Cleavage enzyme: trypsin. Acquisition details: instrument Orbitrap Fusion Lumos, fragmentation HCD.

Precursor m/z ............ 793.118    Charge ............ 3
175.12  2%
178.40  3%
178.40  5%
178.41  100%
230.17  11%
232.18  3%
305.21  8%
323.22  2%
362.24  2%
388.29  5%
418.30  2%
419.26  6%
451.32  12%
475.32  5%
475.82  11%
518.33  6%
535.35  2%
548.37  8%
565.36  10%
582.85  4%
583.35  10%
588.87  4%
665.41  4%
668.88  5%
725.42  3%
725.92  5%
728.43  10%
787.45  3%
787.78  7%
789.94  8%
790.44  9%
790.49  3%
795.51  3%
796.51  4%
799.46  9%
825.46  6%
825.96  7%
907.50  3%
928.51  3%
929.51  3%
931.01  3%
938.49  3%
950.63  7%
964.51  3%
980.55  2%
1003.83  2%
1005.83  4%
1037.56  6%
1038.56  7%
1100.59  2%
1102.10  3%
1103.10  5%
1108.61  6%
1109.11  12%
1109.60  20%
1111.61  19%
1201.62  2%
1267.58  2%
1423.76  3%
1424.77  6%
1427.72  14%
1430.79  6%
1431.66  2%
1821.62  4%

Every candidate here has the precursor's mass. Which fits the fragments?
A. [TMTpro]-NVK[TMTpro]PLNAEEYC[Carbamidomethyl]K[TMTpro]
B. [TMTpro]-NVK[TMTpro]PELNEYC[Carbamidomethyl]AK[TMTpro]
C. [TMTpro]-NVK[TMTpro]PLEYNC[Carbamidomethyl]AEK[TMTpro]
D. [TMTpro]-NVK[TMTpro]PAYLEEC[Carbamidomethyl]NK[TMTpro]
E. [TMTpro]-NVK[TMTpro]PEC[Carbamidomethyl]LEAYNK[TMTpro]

[TMTpro]-NVK[TMTpro]PEC[Carbamidomethyl]LEAYNK[TMTpro], choice E. b and y ion matches: 6 for A, 9 for B, 6 for C, 7 for D and 16 for E.

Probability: 99%
Annotation: 451.32 -> y1, 565.36 -> y2, 728.43 -> y3, 799.46 -> y4, 928.51 -> y5, 1201.62 -> y7, 1427.72 -> y9, 419.26 -> b1, 518.33 -> b2, 950.63 -> b3, 475.82 -> b3 2+, 588.87 -> b5 2+, 668.88 -> b6 2+, 725.42 -> b7 2+, 789.94 -> b8 2+, 825.46 -> b9 2+, 787.45 -> precursor-NH3 3+, 305.21 -> whole tag, 725.92 -> b7 2+ isotope, 787.78 -> precursor-NH3 3+ isotope, 790.44 -> b8 2+ isotope, 825.96 -> b9 2+ isotope, 929.51 -> y5 isotope